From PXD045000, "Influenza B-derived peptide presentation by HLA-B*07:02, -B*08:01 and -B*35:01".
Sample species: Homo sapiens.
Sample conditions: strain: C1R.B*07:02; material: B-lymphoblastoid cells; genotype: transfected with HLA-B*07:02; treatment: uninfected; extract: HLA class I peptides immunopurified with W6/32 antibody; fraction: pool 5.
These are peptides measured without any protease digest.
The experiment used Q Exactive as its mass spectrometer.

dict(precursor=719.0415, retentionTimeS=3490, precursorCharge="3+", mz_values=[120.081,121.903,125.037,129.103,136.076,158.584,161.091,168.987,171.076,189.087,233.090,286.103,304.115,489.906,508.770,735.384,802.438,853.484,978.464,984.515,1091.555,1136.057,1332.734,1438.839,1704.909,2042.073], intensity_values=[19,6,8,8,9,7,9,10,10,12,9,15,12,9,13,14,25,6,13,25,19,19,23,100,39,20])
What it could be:
1) STDFTGTIKLLNENSYVPR	strong, 90%
Modified residues: none
Formula: C95H151N25O32
Mass error: +3.2 ppm
Intensity explained: 48%
Bond coverage: 8 of 18
Source protein: Transferrin receptor protein 1 (TFRC, P02786)
Residues whose order the peaks leave open: S1-T2, G6-I8, K9-L10, N12-E13, N14-R19
Fragment matches: y15 (1704.91), y14++ (802.44), y11 (1332.73), y9 (1091.56), F immonium (120.08), b3-H2O (286.10), y6 (735.38), y8 (978.46), b2 (189.09), b3 (304.12), b2-H2O (171.08), a2 (161.09), Y immonium (136.08)